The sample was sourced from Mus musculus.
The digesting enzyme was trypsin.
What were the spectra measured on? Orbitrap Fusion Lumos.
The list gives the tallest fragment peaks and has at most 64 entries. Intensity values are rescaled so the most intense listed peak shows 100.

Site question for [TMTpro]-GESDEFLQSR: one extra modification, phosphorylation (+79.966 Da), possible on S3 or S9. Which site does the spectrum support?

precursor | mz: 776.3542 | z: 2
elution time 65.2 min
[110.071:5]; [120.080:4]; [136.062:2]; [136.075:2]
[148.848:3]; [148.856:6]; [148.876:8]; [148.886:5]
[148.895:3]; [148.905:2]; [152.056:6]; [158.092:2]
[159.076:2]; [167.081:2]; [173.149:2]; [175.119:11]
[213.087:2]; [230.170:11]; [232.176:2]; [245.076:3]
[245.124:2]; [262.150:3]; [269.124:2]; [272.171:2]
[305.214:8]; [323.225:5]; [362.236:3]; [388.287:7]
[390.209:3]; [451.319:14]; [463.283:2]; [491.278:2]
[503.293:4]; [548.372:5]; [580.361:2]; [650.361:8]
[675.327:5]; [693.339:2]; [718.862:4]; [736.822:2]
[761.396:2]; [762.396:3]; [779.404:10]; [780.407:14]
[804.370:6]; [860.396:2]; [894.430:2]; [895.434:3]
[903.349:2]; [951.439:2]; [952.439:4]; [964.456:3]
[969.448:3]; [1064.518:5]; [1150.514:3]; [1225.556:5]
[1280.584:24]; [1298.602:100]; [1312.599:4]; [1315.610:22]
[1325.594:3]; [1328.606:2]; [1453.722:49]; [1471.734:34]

The modification is located at S3, i.e. [TMTpro]-GES[Phospho]DEFLQSR. The ions y4 at 503.293, y5 at 650.361 and y6 at 779.404 fit S3 and not S9.

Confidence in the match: very high
Fragment annotation:
120.080	imm(F)
158.092	y1-NH3
175.119	y1
245.124	y2-NH3
262.150	y2
305.214	intact tag
362.236	b1
390.209	y3
463.283	a2
491.278	b2
503.293	y4
650.361	y5
675.327	b4-H3PO4
761.396	y6-H2O
779.404	y6
804.370	b5-H3PO4
894.430	y7
951.439	b6-H3PO4
1064.518	b7-H3PO4